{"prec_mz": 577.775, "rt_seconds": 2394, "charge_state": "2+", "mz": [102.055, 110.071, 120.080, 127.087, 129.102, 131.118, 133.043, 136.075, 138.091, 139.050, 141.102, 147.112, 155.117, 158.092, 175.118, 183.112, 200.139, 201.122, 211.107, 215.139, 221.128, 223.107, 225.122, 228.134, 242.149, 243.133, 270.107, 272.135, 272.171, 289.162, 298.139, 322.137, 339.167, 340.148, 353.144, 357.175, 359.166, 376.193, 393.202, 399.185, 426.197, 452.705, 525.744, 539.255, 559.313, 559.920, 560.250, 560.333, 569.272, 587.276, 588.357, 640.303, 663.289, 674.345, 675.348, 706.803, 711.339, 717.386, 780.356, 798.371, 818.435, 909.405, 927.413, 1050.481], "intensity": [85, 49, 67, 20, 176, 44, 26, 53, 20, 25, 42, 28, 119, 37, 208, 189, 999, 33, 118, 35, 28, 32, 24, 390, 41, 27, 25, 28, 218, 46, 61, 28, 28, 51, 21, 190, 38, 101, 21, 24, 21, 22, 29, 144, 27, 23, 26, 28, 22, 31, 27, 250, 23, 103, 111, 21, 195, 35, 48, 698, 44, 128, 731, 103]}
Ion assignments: 175.118 -> y1 +R, 289.162 -> y2 +N, 376.193 -> y3 +S, 539.255 -> y4 +Y, 640.303 -> y5 +T, 711.339 -> y6 +A, 798.371 -> y7 +S, 927.413 -> y8 +E, 228.134 -> b2 +NL, 357.175 -> b3 +E, 158.092 -> y1-NH3, 272.135 -> y2-NH3, 359.166 -> y3-NH3, 780.356 -> y7-H2O, 909.405 -> y8-H2O, 211.107 -> b2-NH3, 339.167 -> b3-H2O, 340.148 -> b3-NH3, 426.197 -> b4-H2O, 200.139 -> a2, 215.139 -> int LE-CO, 225.122 -> int LE-H2O, 243.133 -> int LE, 102.055 -> Imm-E, 136.075 -> Imm-Y
Proposed peptides:
* NLESATYSNR (0.99)
Elemental formula: C47H75N15O19; Calculated monoisotopic mass: 1153.5364 Da; Matched intensity: 70%; Order not shown by the fragments: N1-L2

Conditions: Sampled organism(s): Homo sapiens. Sample details: material: colorectal tissue, microdissected cells (FFPE); clinical group: cancer. Fragmented by HCD.